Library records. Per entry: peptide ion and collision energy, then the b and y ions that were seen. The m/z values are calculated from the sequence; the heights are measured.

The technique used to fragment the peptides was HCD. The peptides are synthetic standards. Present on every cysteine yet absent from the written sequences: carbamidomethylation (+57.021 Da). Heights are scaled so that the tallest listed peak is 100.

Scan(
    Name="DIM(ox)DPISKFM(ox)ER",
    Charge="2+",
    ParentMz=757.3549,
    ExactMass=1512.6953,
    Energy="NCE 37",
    Mz=[175.119, 229.118, 304.162, 376.154, 407.200, 451.197, 463.742, 491.181, 512.268, 569.782, 588.233, 598.265, 643.299, 726.360, 813.392, 926.476, 1023.529, 1138.556],
    int=[63, 73, 13, 33, 8, 11, 10, 10, 75, 6, 6, 38, 5, 24, 100, 19, 88, 24],
    annotation=["y1", "b2", "y2", "b3", "y6(2+)", "y3", "y7(2+)", "b4", "y8(2+)", "y9(2+)", "b5", "y4", "y10(2+)", "y5", "y6", "y7", "y8", "y9"]
)

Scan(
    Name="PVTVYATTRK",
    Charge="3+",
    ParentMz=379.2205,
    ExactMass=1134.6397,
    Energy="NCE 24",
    Mz=[147.113, 197.128, 202.634, 253.158, 288.677, 298.176, 303.214, 370.208, 397.245, 404.262, 419.743, 470.267, 505.309, 519.801, 560.308, 576.346, 631.345, 739.410, 838.478],
    int=[7, 29, 4, 26, 20, 27, 2, 35, 54, 35, 14, 81, 100, 42, 23, 70, 5, 57, 10],
    annotation=["y1", "b2", "y3(2+)", "y4(2+)", "y5(2+)", "b3", "y2", "y6(2+)", "b4", "y3", "y7(2+)", "y8(2+)", "y4", "y9(2+)", "b5", "y5", "b6", "y6", "y7"]
)

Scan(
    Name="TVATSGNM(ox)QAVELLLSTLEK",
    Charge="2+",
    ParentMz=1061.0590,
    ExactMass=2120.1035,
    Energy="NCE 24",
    Mz=[147.113, 201.123, 272.160, 276.155, 373.208, 389.239, 460.240, 490.287, 517.262, 577.319, 631.305, 690.403, 745.910, 778.340, 802.932, 803.487, 831.443, 874.959, 906.399, 916.571, 925.482, 961.001, 977.436, 1010.535, 1045.614, 1076.504, 1144.682, 1205.547, 1215.719, 1318.631, 1343.778, 1431.715, 1490.813, 1544.799, 1604.856, 1661.878, 1732.879, 1748.910, 1849.958, 1920.995],
    int=[8, 33, 24, 16, 26, 19, 8, 34, 4, 93, 7, 73, 2, 17, 5, 46, 4, 32, 12, 36, 78, 100, 15, 3, 72, 15, 43, 11, 40, 9, 28, 9, 16, 8, 11, 28, 2, 23, 6, 5],
    annotation=["y1", "b2", "b3", "y2", "b4", "y3", "b5", "y4", "b6", "y5", "b7", "y6", "y13(2+)", "b8", "y14(2+)", "y7", "y15(2+)", "y16(2+)", "b9", "y8", "y17(2+)", "y18(2+)", "b10", "y19(2+)", "y9", "b11", "y10", "b12", "y11", "b13", "y12", "b14", "y13", "b15", "y14", "y15", "b17", "y16", "y17", "y18"]
)

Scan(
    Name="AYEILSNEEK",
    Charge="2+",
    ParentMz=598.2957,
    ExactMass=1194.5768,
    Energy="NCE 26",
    Mz=[147.113, 235.108, 276.155, 360.182, 364.150, 405.198, 416.724, 477.234, 481.245, 519.241, 562.777, 590.318, 606.273, 677.350, 719.357, 791.393, 832.441, 920.436, 961.484, 1124.547],
    int=[4, 91, 6, 6, 74, 4, 1, 26, 3, 13, 7, 6, 78, 1, 100, 1, 71, 1, 88, 2],
    annotation=["y1", "b2", "y2", "y6(2+)", "b3", "y3", "y7(2+)", "b4", "y8(2+)", "y4", "y9(2+)", "b5", "y5", "b6", "y6", "b7", "y7", "b8", "y8", "y9"]
)

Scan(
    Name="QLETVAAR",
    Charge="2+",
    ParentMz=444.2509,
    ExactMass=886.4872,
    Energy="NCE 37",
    Mz=[175.119, 208.634, 242.150, 246.156, 317.193, 371.193, 416.262, 472.240, 517.309, 646.352, 759.436],
    int=[50, 2, 6, 17, 70, 2, 46, 1, 79, 100, 16],
    annotation=["y1", "y4(2+)", "b2", "y2", "y3", "b3", "y4", "b4", "y5", "y6", "y7"]
)

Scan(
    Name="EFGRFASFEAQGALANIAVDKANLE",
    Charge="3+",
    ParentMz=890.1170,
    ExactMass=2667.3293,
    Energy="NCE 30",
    Mz=[148.060, 261.145, 277.118, 375.187, 446.225, 471.727, 490.241, 536.248, 571.767, 574.320, 635.796, 637.309, 664.307, 689.346, 699.826, 708.346, 756.367, 788.415, 791.886, 795.378, 848.908, 859.452, 905.450, 942.447, 972.536, 1071.489, 1086.579, 1142.526, 1157.616, 1196.616, 1204.603, 1270.585, 1327.607, 1398.644, 1511.728, 1582.765],
    int=[20, 30, 12, 5, 3, 3, 8, 11, 16, 20, 18, 5, 94, 42, 53, 21, 19, 42, 9, 15, 11, 100, 34, 19, 21, 31, 34, 32, 31, 6, 23, 28, 8, 32, 8, 6],
    annotation=["y1", "y2", "b2", "y3", "y4", "b8(2+)", "b4", "b9(2+)", "b10(2+)", "y5", "b11(2+)", "b5", "b12(2+)", "y6", "b13(2+)", "b6", "b14(2+)", "y7", "b15(2+)", "b7", "b16(2+)", "y8", "b17(2+)", "b8", "y9", "b9", "y10", "b10", "y11", "y23(2+)", "b23(2+)", "b11", "b12", "b13", "b14", "b15"]
)

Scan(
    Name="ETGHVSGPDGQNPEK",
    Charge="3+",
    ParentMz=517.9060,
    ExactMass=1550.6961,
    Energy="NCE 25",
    Mz=[147.113, 187.108, 231.098, 244.129, 276.155, 308.158, 336.669, 373.208, 383.180, 440.693, 442.709, 469.204, 471.220, 487.251, 514.736, 533.233, 590.255, 611.278, 615.310, 661.310, 668.300, 672.331, 711.834, 787.358, 880.380, 884.411, 937.401, 941.432, 1028.464],
    int=[18, 1, 1, 6, 5, 4, 13, 70, 1, 5, 100, 2, 33, 64, 7, 5, 4, 6, 20, 22, 24, 85, 9, 87, 4, 11, 2, 6, 4],
    annotation=["y1", "y3(2+)", "b2", "y4(2+)", "y2", "y5(2+)", "y6(2+)", "y3", "b8(2+)", "b9(2+)", "y8(2+)", "b10(2+)", "y9(2+)", "y4", "y10(2+)", "b11(2+)", "b12(2+)", "b6", "y5", "y13(2+)", "b7", "y6", "y14(2+)", "y7", "b9", "y8", "b10", "y9", "y10"]
)

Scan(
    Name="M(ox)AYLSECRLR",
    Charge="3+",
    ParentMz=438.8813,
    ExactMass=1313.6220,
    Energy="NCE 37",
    Mz=[175.119, 219.080, 222.656, 288.203, 302.671, 367.192, 382.143, 410.708, 444.304, 467.250, 548.782, 584.301, 604.335, 733.377, 820.409, 933.493],
    int=[64, 16, 2, 25, 84, 9, 7, 100, 3, 100, 65, 30, 5, 3, 10, 2],
    annotation=["y1", "b2", "y3(2+)", "y2", "y4(2+)", "y5(2+)", "b3", "y6(2+)", "y3", "y7(2+)", "y8(2+)", "y9(2+)", "y4", "y5", "y6", "y7"]
)

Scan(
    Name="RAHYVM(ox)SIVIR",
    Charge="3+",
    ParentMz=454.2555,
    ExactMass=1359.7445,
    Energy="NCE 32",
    Mz=[175.119, 183.106, 228.146, 264.638, 288.203, 314.172, 365.204, 367.715, 387.271, 387.689, 417.249, 431.205, 487.747, 500.355, 528.268, 537.282, 587.388, 627.336, 734.423, 774.372, 833.491, 861.404, 996.555],
    int=[28, 9, 4, 34, 9, 17, 100, 1, 35, 15, 1, 3, 1, 15, 45, 1, 41, 13, 16, 1, 2, 2, 1],
    annotation=["y1", "b3(2+)", "b2", "b4(2+)", "y2", "b5(2+)", "b3", "y6(2+)", "y3", "b6(2+)", "y7(2+)", "b7(2+)", "b8(2+)", "y4", "b4", "b9(2+)", "y5", "b5", "y6", "b6", "y7", "b7", "y8"]
)

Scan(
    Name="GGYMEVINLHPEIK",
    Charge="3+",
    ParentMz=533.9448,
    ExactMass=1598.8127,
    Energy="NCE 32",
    Mz=[115.050, 147.113, 260.197, 278.114, 389.239, 425.743, 482.285, 486.292, 531.819, 596.340, 623.351, 661.860, 736.435, 771.903, 850.478, 963.562, 1062.631, 1191.673],
    int=[7, 50, 38, 61, 5, 16, 33, 100, 35, 37, 41, 24, 19, 9, 63, 53, 19, 10],
    annotation=["b2", "y1", "y2", "b3", "y3", "y7(2+)", "y8(2+)", "y4", "y9(2+)", "y10(2+)", "y5", "y11(2+)", "y6", "y13(2+)", "y7", "y8", "y9", "y10"]
)

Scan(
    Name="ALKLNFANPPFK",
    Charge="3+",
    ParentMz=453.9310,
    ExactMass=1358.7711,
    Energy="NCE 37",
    Mz=[147.113, 185.128, 196.121, 244.647, 294.181, 313.223, 391.234, 426.307, 488.287, 540.350, 602.330, 673.367, 687.419, 758.456, 820.435, 934.478, 1047.562],
    int=[14, 6, 1, 8, 20, 2, 45, 10, 100, 20, 15, 4, 17, 2, 2, 2, 2],
    annotation=["y1", "b2", "y3(2+)", "y4(2+)", "y2", "b3", "y3", "b4", "y4", "b5", "y5", "y6", "b6", "b7", "y7", "y8", "y9"]
)